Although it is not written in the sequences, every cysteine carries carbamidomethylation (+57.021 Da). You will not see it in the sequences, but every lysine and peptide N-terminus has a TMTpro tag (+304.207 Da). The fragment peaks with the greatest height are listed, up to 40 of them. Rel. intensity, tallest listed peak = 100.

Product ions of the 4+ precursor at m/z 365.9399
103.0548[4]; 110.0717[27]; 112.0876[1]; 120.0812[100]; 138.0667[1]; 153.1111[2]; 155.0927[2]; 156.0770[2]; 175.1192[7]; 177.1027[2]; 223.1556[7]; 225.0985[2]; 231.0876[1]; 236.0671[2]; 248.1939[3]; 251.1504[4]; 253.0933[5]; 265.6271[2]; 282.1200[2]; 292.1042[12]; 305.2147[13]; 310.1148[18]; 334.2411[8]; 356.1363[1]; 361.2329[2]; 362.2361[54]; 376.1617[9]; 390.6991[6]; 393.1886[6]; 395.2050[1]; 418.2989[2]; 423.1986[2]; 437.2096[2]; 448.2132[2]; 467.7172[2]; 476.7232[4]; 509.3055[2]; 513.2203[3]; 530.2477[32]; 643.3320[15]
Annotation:
m/z 120.0812: F immonium
m/z 362.2361: b1
m/z 530.2477: y3
m/z 110.0717: H immonium
m/z 310.1148: int. GDH
m/z 643.3320: y4
m/z 305.2147: cleaved tag
m/z 376.1617: y2-NH3
m/z 334.2411: a1
m/z 175.1192: y1
m/z 223.1556: int. HI-CO
m/z 390.6991: y5(2+)
m/z 393.1886: y2
m/z 253.0933: int. DH
m/z 476.7232: y7(2+)
m/z 251.1504: int. HI
m/z 513.2203: y3-NH3
m/z 423.1986: int. GDHI
m/z 509.3055: b2
m/z 225.0985: int. DH-CO
m/z 467.7172: y7-H2O(2+)
m/z 448.2132: y6(2+)
m/z 265.6271: y3(2+)
m/z 112.0876: R-NH3 immonium
m/z 356.1363: int. HW(+31.99)
Top candidate: GFGDHIHW(+31.99)R, probability 90%
Molecular formula: C60[13C]7H94N18[15N]2O17 | Theoretical neutral mass: 1459.7281 Da | Mass error: +1.6 ppm | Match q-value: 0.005 | Observed mass: 1459.730 Da | Residues the ladder does not order: none

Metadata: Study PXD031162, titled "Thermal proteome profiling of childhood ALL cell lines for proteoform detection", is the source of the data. The sample analysed here came from Homo sapiens. Sample details: material: cells; health: childhood B cell precursor acute lymphoblastic leukemia; extract: soluble protein after heat treatment; fraction: 55. Proteins were cut into peptides with trypsin. The spectra come from Q Exactive HF, and fragmentation was by HCD.